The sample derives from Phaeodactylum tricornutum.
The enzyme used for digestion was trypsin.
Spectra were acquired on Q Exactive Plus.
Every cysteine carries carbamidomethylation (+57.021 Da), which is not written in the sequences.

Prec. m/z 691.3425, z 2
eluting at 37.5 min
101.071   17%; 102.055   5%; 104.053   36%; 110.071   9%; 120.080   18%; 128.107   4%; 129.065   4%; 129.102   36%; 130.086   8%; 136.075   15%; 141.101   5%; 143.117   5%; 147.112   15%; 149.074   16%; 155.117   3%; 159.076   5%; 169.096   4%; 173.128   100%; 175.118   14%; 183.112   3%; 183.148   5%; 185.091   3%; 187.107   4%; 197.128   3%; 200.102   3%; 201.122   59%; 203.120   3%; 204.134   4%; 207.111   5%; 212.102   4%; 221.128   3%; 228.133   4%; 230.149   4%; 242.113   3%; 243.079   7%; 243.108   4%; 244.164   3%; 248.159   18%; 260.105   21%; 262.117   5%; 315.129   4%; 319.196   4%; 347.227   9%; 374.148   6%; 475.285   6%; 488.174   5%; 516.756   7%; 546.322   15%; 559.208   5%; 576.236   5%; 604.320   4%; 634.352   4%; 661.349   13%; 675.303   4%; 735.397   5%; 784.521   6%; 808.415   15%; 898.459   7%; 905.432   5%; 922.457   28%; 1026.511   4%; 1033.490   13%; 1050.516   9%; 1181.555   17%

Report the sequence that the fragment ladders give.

With a charge of 2+, the precursor at m/z 691.3425 amounts to 1380.670 Da as a neutral molecule.

y series (read from the C-terminus; start 19.018, water plus a proton):
y1 147.112: +128.094 = K
y2 248.159: +101.047 = T
y3 347.227: +99.068 = V
y4 475.285: +128.058 = Q
y5 546.322: +71.037 = A
y6 661.349: +115.027 = D
y7 808.415: +147.066 = F
y8 922.457: +114.042 = N
y9 1050.516: +128.059 = Q
y10 1181.555: +131.039 = M
Subtracting the last y ion from MH+: 200.12 = a mass that would fit L/I + S, or T + V

Partial sequence: [gap 200.12]MQNFDAQVTK.

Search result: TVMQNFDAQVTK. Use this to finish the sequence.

- TV: calculated 200.116, observed 200.12
The whole peptide comes to 1380.671 Da, against 1380.670 measured.

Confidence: 99%
Interpreted peaks:
imm Q: 101.071
imm M: 104.053
imm F: 120.080
y_1-18: 129.102
y_1-17: 130.086
y_1: 147.112
a_2: 173.128
b_2-18: 183.112
AQ internal: 200.102
b_2: 201.122
QV internal: 228.133
y_2-18: 230.149
QN internal: 243.108
y_2: 248.159
MQ internal: 260.105
NF internal: 262.117
DAQ internal: 315.129
y_3: 347.227
MQN internal: 374.148
y_4: 475.285
y_9-18(2+): 516.756
y_5: 546.322
y_6: 661.349
y_7: 808.415
y_8-17: 905.432
y_8: 922.457
y_9-17: 1033.490
y_9: 1050.516
y_10: 1181.555